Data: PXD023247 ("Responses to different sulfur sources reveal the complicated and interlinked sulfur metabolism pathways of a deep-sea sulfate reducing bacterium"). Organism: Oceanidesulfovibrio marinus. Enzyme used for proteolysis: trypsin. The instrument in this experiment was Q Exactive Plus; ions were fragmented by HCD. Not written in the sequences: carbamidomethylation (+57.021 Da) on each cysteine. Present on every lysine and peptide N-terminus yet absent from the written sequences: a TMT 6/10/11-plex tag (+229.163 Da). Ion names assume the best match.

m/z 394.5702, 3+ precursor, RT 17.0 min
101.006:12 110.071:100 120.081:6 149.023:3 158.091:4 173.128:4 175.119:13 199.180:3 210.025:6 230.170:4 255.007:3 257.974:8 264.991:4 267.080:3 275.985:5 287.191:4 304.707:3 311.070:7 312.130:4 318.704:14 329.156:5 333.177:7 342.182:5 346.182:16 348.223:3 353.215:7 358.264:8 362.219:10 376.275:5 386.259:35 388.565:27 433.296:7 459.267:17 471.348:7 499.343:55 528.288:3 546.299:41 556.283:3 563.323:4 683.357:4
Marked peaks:
110.071  immonium H
158.091  y1-NH3
175.119  y1
230.170  cleaved tag
287.191  b1
318.704  b4^2
329.156  y3-NH3
333.177  y6-H2O^2
342.182  y6^2
346.182  y3
353.215  b5-H2O^2
358.264  a2
362.219  b5^2
386.259  b2
388.565  parent-H2O^3
459.267  y4
471.348  a3
499.343  b3
528.288  y5-H2O
546.299  y5
683.357  y6
Hits: {"GVLHSIGNR": "secure, 99%"}
Precursor mass error: +0.7 ppm
Bonds covered: 7 of 8
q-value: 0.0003
Residues the ladder does not order: G7-N8